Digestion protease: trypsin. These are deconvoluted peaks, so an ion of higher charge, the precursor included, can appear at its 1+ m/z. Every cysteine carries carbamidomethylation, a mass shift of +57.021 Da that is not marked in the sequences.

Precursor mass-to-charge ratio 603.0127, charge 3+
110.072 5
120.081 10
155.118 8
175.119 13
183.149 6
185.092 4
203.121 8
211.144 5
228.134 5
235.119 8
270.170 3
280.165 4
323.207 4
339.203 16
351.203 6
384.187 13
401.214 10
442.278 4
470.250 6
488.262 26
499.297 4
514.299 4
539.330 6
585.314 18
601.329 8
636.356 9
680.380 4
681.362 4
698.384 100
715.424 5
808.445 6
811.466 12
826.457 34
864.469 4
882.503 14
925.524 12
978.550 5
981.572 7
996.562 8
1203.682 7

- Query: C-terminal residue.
  Residue: arginine (R).

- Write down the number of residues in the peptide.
  17 residues.

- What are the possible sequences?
  1) HPGPVPLQVALPSLPER, probability 0.99

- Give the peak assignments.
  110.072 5 immonium H
120.081 10 ?
155.118 8 ?
175.119 13 y1
183.149 6 PL-CO internal
185.092 4 PS internal
203.121 8 ?
211.144 5 PL internal
228.134 5 QV internal
235.119 8 b2
270.170 3 ?
280.165 4 ?
323.207 4 ?
339.203 16 PLQ internal
351.203 6 PGPV internal
384.187 13 y3-NH3
401.214 10 y3
442.278 4 ?
470.250 6 b5-H2O
488.262 26 b5
499.297 4 ?
514.299 4 y4
539.330 6 ?
585.314 18 b6
601.329 8 y5
636.356 9 ?
680.380 4 ?
681.362 4 y6-NH3
698.384 100 y6
715.424 5 ?
808.445 6 b8-H2O
811.466 12 y7
826.457 34 b8
864.469 4 ?
882.503 14 y8
925.524 12 b9
978.550 5 b10-H2O
981.572 7 y9
996.562 8 b10
1203.682 7 ?

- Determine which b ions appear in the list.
  b2, b5, b6, b8, b9 and b10.